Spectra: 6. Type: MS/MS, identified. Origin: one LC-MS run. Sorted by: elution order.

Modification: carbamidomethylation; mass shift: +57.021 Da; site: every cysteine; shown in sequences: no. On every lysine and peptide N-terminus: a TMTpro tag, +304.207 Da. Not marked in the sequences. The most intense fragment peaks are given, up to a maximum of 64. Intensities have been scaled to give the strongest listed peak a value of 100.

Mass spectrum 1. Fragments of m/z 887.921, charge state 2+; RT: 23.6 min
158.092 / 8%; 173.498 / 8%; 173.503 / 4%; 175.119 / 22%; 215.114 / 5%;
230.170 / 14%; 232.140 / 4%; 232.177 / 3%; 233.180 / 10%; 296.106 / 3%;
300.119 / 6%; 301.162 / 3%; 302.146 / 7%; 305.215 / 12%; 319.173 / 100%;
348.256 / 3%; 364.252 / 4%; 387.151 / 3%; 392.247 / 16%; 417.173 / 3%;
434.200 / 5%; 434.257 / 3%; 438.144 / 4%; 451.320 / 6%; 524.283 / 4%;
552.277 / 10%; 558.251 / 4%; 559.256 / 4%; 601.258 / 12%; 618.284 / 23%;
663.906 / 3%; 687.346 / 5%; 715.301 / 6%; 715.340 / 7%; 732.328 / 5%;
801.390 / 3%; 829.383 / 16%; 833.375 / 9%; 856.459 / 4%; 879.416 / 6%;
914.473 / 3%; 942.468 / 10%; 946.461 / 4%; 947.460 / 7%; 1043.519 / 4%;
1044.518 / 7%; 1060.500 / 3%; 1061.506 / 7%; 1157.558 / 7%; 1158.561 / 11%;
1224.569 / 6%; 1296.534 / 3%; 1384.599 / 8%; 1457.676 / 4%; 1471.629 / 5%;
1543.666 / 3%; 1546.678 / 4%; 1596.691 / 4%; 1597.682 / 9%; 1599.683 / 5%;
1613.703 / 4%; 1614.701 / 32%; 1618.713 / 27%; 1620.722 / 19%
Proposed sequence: SCYNLTNPSDSGR
Reliability: 99%
PTMs: only the fixed ones; Molecular formula: C66[13C]7H116N20[15N]2O27S; Calculated monoisotopic mass: 1773.8277 Da; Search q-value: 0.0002
Matched peaks:
158.092 / 8% "y1-NH3+"; 173.498 / 8% "none"; 173.503 / 4% "none"; 175.119 / 22% "y1+"; 215.114 / 5% "y2-NH3+";
230.170 / 14% "none"; 232.140 / 4% "y2+"; 232.177 / 3% "none"; 233.180 / 10% "none"; 296.106 / 3% "none";
300.119 / 6% "int. PSD"; 301.162 / 3% "y3-H2O+"; 302.146 / 7% "y3-NH3+"; 305.215 / 12% "tag ion"; 319.173 / 100% "y3+";
348.256 / 3% "none"; 364.252 / 4% "a1+"; 387.151 / 3% "int. PSDS"; 392.247 / 16% "b1+"; 417.173 / 3% "y4-NH3+";
434.200 / 5% "y4+"; 434.257 / 3% "none"; 438.144 / 4% "int. CYN"; 451.320 / 6% "none"; 524.283 / 4% "a2+";
552.277 / 10% "b2+"; 558.251 / 4% "none"; 559.256 / 4% "none"; 601.258 / 12% "y6-NH3+"; 618.284 / 23% "y6+";
663.906 / 3% "none"; 687.346 / 5% "a3+"; 715.301 / 6% "y7-NH3+"; 715.340 / 7% "b3+"; 732.328 / 5% "y7+";
801.390 / 3% "a4+"; 829.383 / 16% "b4+"; 833.375 / 9% "y8+"; 856.459 / 4% "none"; 879.416 / 6% "precursor-NH3++";
914.473 / 3% "a5+"; 942.468 / 10% "b5+"; 946.461 / 4% "y9+"; 947.460 / 7% "none"; 1043.519 / 4% "b6+";
1044.518 / 7% "none"; 1060.500 / 3% "y10+"; 1061.506 / 7% "none"; 1157.558 / 7% "b7+"; 1158.561 / 11% "none";
1224.569 / 6% "none"; 1296.534 / 3% "none"; 1384.599 / 8% "none"; 1457.676 / 4% "none"; 1471.629 / 5% "none";
1543.666 / 3% "none"; 1546.678 / 4% "none"; 1596.691 / 4% "none"; 1597.682 / 9% "none"; 1599.683 / 5% "none";
1613.703 / 4% "none"; 1614.701 / 32% "none"; 1618.713 / 27% "none"; 1620.722 / 19% "none"

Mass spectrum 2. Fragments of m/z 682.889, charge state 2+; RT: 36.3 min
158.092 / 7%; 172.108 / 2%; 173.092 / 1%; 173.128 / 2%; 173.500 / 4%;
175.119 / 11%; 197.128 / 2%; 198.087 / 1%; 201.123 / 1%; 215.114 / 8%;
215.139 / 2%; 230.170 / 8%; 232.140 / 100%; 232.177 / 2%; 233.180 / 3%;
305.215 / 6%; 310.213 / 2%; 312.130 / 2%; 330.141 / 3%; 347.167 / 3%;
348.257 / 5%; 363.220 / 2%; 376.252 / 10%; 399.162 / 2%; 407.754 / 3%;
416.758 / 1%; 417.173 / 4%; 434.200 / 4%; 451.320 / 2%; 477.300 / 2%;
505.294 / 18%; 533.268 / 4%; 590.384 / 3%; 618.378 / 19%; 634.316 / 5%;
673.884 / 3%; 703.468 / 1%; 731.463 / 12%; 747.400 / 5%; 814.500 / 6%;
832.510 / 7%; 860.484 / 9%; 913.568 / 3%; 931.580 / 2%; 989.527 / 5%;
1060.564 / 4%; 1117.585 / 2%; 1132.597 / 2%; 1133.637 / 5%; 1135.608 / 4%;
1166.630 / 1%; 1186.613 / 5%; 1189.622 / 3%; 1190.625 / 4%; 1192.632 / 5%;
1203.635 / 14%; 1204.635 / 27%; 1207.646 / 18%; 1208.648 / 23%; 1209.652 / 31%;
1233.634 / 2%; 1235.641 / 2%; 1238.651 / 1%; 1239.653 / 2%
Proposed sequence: AEIITVSDGR
Reliability: 99%
PTMs: only the fixed ones; Molecular formula: C52[13C]7H102N14[15N]2O20; Calculated monoisotopic mass: 1363.7632 Da; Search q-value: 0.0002
Matched peaks:
158.092 / 7% "y1-NH3+"; 172.108 / 2% "none"; 173.092 / 1% "none"; 173.128 / 2% "int. TV-CO"; 173.500 / 4% "none";
175.119 / 11% "y1+"; 197.128 / 2% "int. IT-H2O"; 198.087 / 1% "none"; 201.123 / 1% "int. TV"; 215.114 / 8% "y2-NH3+";
215.139 / 2% "int. IT"; 230.170 / 8% "none"; 232.140 / 100% "y2+"; 232.177 / 2% "none"; 233.180 / 3% "none";
305.215 / 6% "tag ion"; 310.213 / 2% "none"; 312.130 / 2% "none"; 330.141 / 3% "y3-NH3+"; 347.167 / 3% "y3+";
348.257 / 5% "a1+"; 363.220 / 2% "none"; 376.252 / 10% "b1+"; 399.162 / 2% "none"; 407.754 / 3% "none";
416.758 / 1% "none"; 417.173 / 4% "y4-NH3+"; 434.200 / 4% "y4+"; 451.320 / 2% "none"; 477.300 / 2% "a2+";
505.294 / 18% "b2+"; 533.268 / 4% "y5+"; 590.384 / 3% "a3+"; 618.378 / 19% "b3+"; 634.316 / 5% "y6+";
673.884 / 3% "precursor-H2O++"; 703.468 / 1% "a4+"; 731.463 / 12% "b4+"; 747.400 / 5% "y7+"; 814.500 / 6% "b5-H2O+";
832.510 / 7% "b5+"; 860.484 / 9% "y8+"; 913.568 / 3% "b6-H2O+"; 931.580 / 2% "b6+"; 989.527 / 5% "y9+";
1060.564 / 4% "none"; 1117.585 / 2% "none"; 1132.597 / 2% "none"; 1133.637 / 5% "b8+"; 1135.608 / 4% "none";
1166.630 / 1% "none"; 1186.613 / 5% "none"; 1189.622 / 3% "none"; 1190.625 / 4% "none"; 1192.632 / 5% "none";
1203.635 / 14% "none"; 1204.635 / 27% "none"; 1207.646 / 18% "none"; 1208.648 / 23% "none"; 1209.652 / 31% "none";
1233.634 / 2% "none"; 1235.641 / 2% "none"; 1238.651 / 1% "none"; 1239.653 / 2% "none"

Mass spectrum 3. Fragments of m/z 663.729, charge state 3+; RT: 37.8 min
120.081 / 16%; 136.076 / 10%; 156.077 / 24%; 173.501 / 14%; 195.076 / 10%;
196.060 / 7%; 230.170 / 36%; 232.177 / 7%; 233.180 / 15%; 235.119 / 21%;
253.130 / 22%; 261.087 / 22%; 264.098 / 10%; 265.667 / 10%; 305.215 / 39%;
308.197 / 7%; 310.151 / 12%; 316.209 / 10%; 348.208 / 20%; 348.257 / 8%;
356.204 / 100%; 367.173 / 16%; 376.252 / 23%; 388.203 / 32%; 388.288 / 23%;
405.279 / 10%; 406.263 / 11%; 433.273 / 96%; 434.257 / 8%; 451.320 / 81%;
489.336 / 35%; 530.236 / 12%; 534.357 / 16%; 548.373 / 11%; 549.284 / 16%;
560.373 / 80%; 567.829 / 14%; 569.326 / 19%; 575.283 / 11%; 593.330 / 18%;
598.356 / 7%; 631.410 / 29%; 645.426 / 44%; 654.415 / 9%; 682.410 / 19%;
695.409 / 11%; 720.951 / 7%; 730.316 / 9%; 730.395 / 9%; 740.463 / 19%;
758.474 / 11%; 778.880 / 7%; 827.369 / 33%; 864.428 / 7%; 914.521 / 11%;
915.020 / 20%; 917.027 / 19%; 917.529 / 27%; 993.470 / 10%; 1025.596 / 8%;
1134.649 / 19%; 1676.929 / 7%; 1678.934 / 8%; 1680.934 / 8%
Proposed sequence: EDSVEELKK
Reliability: 90%
PTMs: only the fixed ones; Molecular formula: C69[13C]21H152N14[15N]6O28; Calculated monoisotopic mass: 1988.1612 Da; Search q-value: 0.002
Matched peaks:
120.081 / 16% "none"; 136.076 / 10% "none"; 156.077 / 24% "none"; 173.501 / 14% "none"; 195.076 / 10% "none";
196.060 / 7% "none"; 230.170 / 36% "none"; 232.177 / 7% "none"; 233.180 / 15% "none"; 235.119 / 21% "none";
253.130 / 22% "none"; 261.087 / 22% "none"; 264.098 / 10% "none"; 265.667 / 10% "none"; 305.215 / 39% "tag ion";
308.197 / 7% "none"; 310.151 / 12% "none"; 316.209 / 10% "none"; 348.208 / 20% "none"; 348.257 / 8% "none";
356.204 / 100% "none"; 367.173 / 16% "none"; 376.252 / 23% "none"; 388.203 / 32% "none"; 388.288 / 23% "none";
405.279 / 10% "none"; 406.263 / 11% "a1+"; 433.273 / 96% "none"; 434.257 / 8% "b1+"; 451.320 / 81% "y1+";
489.336 / 35% "none"; 530.236 / 12% "none"; 534.357 / 16% "none"; 548.373 / 11% "none"; 549.284 / 16% "b2+";
560.373 / 80% "none"; 567.829 / 14% "none"; 569.326 / 19% "none"; 575.283 / 11% "none"; 593.330 / 18% "none";
598.356 / 7% "none"; 631.410 / 29% "none"; 645.426 / 44% "none"; 654.415 / 9% "none"; 682.410 / 19% "none";
695.409 / 11% "none"; 720.951 / 7% "y7++"; 730.316 / 9% "none"; 730.395 / 9% "none"; 740.463 / 19% "none";
758.474 / 11% "none"; 778.880 / 7% "none"; 827.369 / 33% "none"; 864.428 / 7% "b5+"; 914.521 / 11% "none";
915.020 / 20% "none"; 917.027 / 19% "none"; 917.529 / 27% "none"; 993.470 / 10% "b6+"; 1025.596 / 8% "none";
1134.649 / 19% "none"; 1676.929 / 7% "none"; 1678.934 / 8% "none"; 1680.934 / 8% "none"

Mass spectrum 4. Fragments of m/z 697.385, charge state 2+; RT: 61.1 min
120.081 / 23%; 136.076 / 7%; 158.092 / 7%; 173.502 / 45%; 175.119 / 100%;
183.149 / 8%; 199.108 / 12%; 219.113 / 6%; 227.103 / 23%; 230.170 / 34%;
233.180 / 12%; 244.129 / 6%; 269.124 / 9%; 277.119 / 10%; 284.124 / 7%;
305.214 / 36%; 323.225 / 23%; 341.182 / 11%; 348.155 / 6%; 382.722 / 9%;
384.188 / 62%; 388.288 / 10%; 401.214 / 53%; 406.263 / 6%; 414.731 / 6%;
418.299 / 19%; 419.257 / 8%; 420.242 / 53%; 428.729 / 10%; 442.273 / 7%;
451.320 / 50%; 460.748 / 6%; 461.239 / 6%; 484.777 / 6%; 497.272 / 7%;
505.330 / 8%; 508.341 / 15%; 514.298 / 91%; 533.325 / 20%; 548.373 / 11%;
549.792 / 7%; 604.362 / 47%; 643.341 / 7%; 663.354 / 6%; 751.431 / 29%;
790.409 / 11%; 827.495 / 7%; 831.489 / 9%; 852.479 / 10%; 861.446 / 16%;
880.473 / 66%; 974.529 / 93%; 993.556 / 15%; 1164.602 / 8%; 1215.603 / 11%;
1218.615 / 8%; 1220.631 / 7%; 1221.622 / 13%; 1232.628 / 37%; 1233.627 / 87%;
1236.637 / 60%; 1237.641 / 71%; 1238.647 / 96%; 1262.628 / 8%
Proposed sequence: DLAFEIPER
Reliability: 99%
PTMs: only the fixed ones; Molecular formula: C57[13C]7H101N13[15N]2O19; Calculated monoisotopic mass: 1392.7574 Da; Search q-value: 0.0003
Matched peaks:
120.081 / 23% "imm. F"; 136.076 / 7% "none"; 158.092 / 7% "y1-NH3+"; 173.502 / 45% "none"; 175.119 / 100% "y1+";
183.149 / 8% "none"; 199.108 / 12% "int. PE-CO"; 219.113 / 6% "int. AF"; 227.103 / 23% "int. PE"; 230.170 / 34% "none";
233.180 / 12% "none"; 244.129 / 6% "none"; 269.124 / 9% "none"; 277.119 / 10% "int. FE"; 284.124 / 7% "none";
305.214 / 36% "tag ion"; 323.225 / 23% "none"; 341.182 / 11% "none"; 348.155 / 6% "int. AFE"; 382.722 / 9% "none";
384.188 / 62% "y3-NH3+"; 388.288 / 10% "none"; 401.214 / 53% "y3+"; 406.263 / 6% "none"; 414.731 / 6% "none";
418.299 / 19% "none"; 419.257 / 8% "none"; 420.242 / 53% "b1+"; 428.729 / 10% "none"; 442.273 / 7% "none";
451.320 / 50% "none"; 460.748 / 6% "none"; 461.239 / 6% "int. LAFE"; 484.777 / 6% "none"; 497.272 / 7% "y4-NH3+";
505.330 / 8% "a2+"; 508.341 / 15% "none"; 514.298 / 91% "y4+"; 533.325 / 20% "b2+"; 548.373 / 11% "none";
549.792 / 7% "none"; 604.362 / 47% "b3+"; 643.341 / 7% "y5+"; 663.354 / 6% "none"; 751.431 / 29% "b4+";
790.409 / 11% "y6+"; 827.495 / 7% "none"; 831.489 / 9% "none"; 852.479 / 10% "a5+"; 861.446 / 16% "y7+";
880.473 / 66% "b5+"; 974.529 / 93% "y8+"; 993.556 / 15% "b6+"; 1164.602 / 8% "none"; 1215.603 / 11% "none";
1218.615 / 8% "none"; 1220.631 / 7% "none"; 1221.622 / 13% "none"; 1232.628 / 37% "none"; 1233.627 / 87% "none";
1236.637 / 60% "none"; 1237.641 / 71% "none"; 1238.647 / 96% "none"; 1262.628 / 8% "none"

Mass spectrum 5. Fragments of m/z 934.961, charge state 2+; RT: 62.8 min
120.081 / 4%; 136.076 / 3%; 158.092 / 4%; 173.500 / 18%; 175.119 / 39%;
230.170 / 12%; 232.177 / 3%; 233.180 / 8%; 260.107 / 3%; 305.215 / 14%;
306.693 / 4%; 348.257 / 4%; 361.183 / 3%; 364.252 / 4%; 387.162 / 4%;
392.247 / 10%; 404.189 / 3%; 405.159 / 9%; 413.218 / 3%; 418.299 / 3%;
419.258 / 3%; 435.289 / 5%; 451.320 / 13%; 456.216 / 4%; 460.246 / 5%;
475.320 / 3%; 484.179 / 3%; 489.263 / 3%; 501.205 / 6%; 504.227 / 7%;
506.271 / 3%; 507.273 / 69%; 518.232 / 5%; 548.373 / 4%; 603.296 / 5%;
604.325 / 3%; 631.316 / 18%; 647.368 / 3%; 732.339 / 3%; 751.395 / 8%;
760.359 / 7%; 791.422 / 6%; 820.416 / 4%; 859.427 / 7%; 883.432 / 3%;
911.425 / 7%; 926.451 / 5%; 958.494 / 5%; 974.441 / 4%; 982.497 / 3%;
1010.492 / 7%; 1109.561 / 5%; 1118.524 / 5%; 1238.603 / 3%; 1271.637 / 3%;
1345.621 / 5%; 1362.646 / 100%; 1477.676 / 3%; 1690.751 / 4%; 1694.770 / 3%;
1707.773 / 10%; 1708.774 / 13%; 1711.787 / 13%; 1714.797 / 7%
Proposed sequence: SDPFCVVELNNDR
Reliability: 99%
PTMs: only the fixed ones; Molecular formula: C73[13C]7H126N20[15N]2O27S; Calculated monoisotopic mass: 1867.9059 Da; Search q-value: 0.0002
Matched peaks:
120.081 / 4% "imm. F"; 136.076 / 3% "none"; 158.092 / 4% "y1-NH3+"; 173.500 / 18% "none"; 175.119 / 39% "y1+";
230.170 / 12% "none"; 232.177 / 3% "none"; 233.180 / 8% "none"; 260.107 / 3% "int. CV"; 305.215 / 14% "tag ion";
306.693 / 4% "none"; 348.257 / 4% "none"; 361.183 / 3% "none"; 364.252 / 4% "a1+"; 387.162 / 4% "y3-NH3+";
392.247 / 10% "b1+"; 404.189 / 3% "y3+"; 405.159 / 9% "int. PFC"; 413.218 / 3% "none"; 418.299 / 3% "none";
419.258 / 3% "none"; 435.289 / 5% "none"; 451.320 / 13% "none"; 456.216 / 4% "none"; 460.246 / 5% "none";
475.320 / 3% "none"; 484.179 / 3% "none"; 489.263 / 3% "b2-H2O+"; 501.205 / 6% "y4-NH3+"; 504.227 / 7% "int. PFCV";
506.271 / 3% "none"; 507.273 / 69% "b2+"; 518.232 / 5% "y4+"; 548.373 / 4% "none"; 603.296 / 5% "int. PFCVV";
604.325 / 3% "b3+"; 631.316 / 18% "y5+"; 647.368 / 3% "none"; 732.339 / 3% "int. PFCVVE"; 751.395 / 8% "b4+";
760.359 / 7% "y6+"; 791.422 / 6% "none"; 820.416 / 4% "none"; 859.427 / 7% "y7+"; 883.432 / 3% "a5+";
911.425 / 7% "b5+"; 926.451 / 5% "precursor-NH3++"; 958.494 / 5% "y8+"; 974.441 / 4% "none"; 982.497 / 3% "a6+";
1010.492 / 7% "b6+"; 1109.561 / 5% "b7+"; 1118.524 / 5% "y9+"; 1238.603 / 3% "b8+"; 1271.637 / 3% "none";
1345.621 / 5% "y11-NH3+"; 1362.646 / 100% "y11+"; 1477.676 / 3% "y12+"; 1690.751 / 4% "none"; 1694.770 / 3% "none";
1707.773 / 10% "none"; 1708.774 / 13% "none"; 1711.787 / 13% "none"; 1714.797 / 7% "none"

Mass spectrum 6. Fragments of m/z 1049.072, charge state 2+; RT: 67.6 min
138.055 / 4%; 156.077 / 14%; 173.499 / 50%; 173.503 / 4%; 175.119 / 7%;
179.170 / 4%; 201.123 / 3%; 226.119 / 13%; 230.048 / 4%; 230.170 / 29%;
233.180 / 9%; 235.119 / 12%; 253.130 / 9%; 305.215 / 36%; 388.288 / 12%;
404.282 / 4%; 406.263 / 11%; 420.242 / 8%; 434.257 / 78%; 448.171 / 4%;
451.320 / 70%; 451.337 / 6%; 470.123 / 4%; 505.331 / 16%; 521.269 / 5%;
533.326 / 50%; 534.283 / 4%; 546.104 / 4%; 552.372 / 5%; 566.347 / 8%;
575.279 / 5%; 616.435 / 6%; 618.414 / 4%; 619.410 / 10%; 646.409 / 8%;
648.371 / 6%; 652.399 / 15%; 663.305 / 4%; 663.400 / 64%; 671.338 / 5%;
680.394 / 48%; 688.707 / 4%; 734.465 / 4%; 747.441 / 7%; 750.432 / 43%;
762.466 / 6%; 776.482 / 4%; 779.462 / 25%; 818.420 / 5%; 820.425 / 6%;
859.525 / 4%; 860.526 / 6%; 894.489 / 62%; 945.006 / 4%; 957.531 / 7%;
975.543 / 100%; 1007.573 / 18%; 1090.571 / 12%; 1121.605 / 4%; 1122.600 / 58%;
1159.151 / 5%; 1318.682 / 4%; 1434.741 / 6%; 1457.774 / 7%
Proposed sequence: EVFVDIDPQSPDK
Reliability: 99%
PTMs: only the fixed ones; Molecular formula: C82[13C]14H151N17[15N]4O30; Calculated monoisotopic mass: 2096.1287 Da; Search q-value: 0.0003
Matched peaks:
138.055 / 4% "none"; 156.077 / 14% "none"; 173.499 / 50% "none"; 173.503 / 4% "none"; 175.119 / 7% "none";
179.170 / 4% "none"; 201.123 / 3% "none"; 226.119 / 13% "int. PQ"; 230.048 / 4% "none"; 230.170 / 29% "none";
233.180 / 9% "none"; 235.119 / 12% "none"; 253.130 / 9% "none"; 305.215 / 36% "tag ion"; 388.288 / 12% "none";
404.282 / 4% "none"; 406.263 / 11% "a1+"; 420.242 / 8% "none"; 434.257 / 78% "b1+"; 448.171 / 4% "none";
451.320 / 70% "y1+"; 451.337 / 6% "none"; 470.123 / 4% "none"; 505.331 / 16% "a2+"; 521.269 / 5% "none";
533.326 / 50% "b2+"; 534.283 / 4% "none"; 546.104 / 4% "none"; 552.372 / 5% "none"; 566.347 / 8% "y2+";
575.279 / 5% "none"; 616.435 / 6% "none"; 618.414 / 4% "none"; 619.410 / 10% "none"; 646.409 / 8% "none";
648.371 / 6% "none"; 652.399 / 15% "a3+"; 663.305 / 4% "none"; 663.400 / 64% "y3+"; 671.338 / 5% "none";
680.394 / 48% "b3+"; 688.707 / 4% "none"; 734.465 / 4% "none"; 747.441 / 7% "none"; 750.432 / 43% "y4+";
762.466 / 6% "none"; 776.482 / 4% "none"; 779.462 / 25% "b4+"; 818.420 / 5% "none"; 820.425 / 6% "none";
859.525 / 4% "none"; 860.526 / 6% "none"; 894.489 / 62% "b5+"; 945.006 / 4% "none"; 957.531 / 7% "y6-H2O+";
975.543 / 100% "y6+"; 1007.573 / 18% "b6+"; 1090.571 / 12% "y7+"; 1121.605 / 4% "none"; 1122.600 / 58% "b7+";
1159.151 / 5% "none"; 1318.682 / 4% "y9+"; 1434.741 / 6% "b10+"; 1457.774 / 7% "none"

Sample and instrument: Species: Rattus norvegicus. Digest: trypsin. MS/MS on Orbitrap Fusion, fragmentation by HCD.